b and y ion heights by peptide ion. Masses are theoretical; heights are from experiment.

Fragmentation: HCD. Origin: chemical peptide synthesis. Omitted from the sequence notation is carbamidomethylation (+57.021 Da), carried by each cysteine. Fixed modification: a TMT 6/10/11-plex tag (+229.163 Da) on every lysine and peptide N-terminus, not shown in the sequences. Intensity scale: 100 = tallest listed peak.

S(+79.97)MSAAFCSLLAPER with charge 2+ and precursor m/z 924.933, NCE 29
175.119 <69> y1
397.169 <73> b1
401.214 <100> y3
472.251 <63> y4
528.209 <7> b2
585.336 <19> y5
615.241 <6> b3
686.278 <16> b4
698.420 <10> y6
757.315 <21> b5
785.452 <18> y7
904.384 <22> b6
945.482 <22> y8
1092.551 <32> y9
1163.588 <24> y10
1234.625 <22> y11
1321.657 <25> y12
1377.615 <14> b10
1448.652 <15> b11
1452.697 <30> y13

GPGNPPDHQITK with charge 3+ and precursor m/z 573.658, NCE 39
287.192 <9> b1
376.276 <27> y1
428.266 <8> y5^2+
441.266 <11> b3
477.323 <54> y2
501.254 <21> b8^2+
534.306 <2> y7^2+
555.309 <100> b4
565.283 <18> b9^2+
582.832 <22> y8^2+
590.407 <50> y3
621.825 <3> b10^2+
652.362 <5> b5
718.466 <23> y4
855.525 <5> y5
864.441 <26> b7
970.552 <4> y6
1001.500 <4> b8
1067.605 <3> y7

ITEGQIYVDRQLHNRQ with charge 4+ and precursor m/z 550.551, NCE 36
147.076 <3> y1
277.643 <1> y4^2+
317.846 <2> y7^3+
343.254 <12> b1
389.211 <1> y9^3+
417.220 <5> y3
443.565 <8> y10^3+
444.302 <17> b2
476.265 <15> y7^2+
481.260 <2> y11^3+
533.779 <11> y8^2+
554.279 <6> y4
573.345 <28> b3
583.313 <38> y9^2+
630.366 <22> b4
664.845 <100> y10^2+
667.363 <2> y5
721.387 <37> y11^2+
758.425 <41> b5
766.917 <1> b11^2+
785.416 <2> y12^2+
795.422 <2> y6
813.927 <2> y13^2+
871.509 <5> b6

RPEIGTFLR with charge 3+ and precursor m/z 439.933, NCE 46
175.119 <100> y1
193.639 <10> b1^2+
288.203 <17> y2
306.687 <39> b3^2+
363.229 <4> b4^2+
386.271 <10> b1
391.740 <23> b5^2+
418.237 <11> y7^2+
435.271 <17> y3
442.264 <9> b6^2+
483.324 <4> b2
536.319 <9> y4
593.341 <40> y5
612.367 <8> b3
706.425 <16> y6
782.472 <8> b5
835.467 <6> y7
883.520 <3> b6
932.520 <11> y8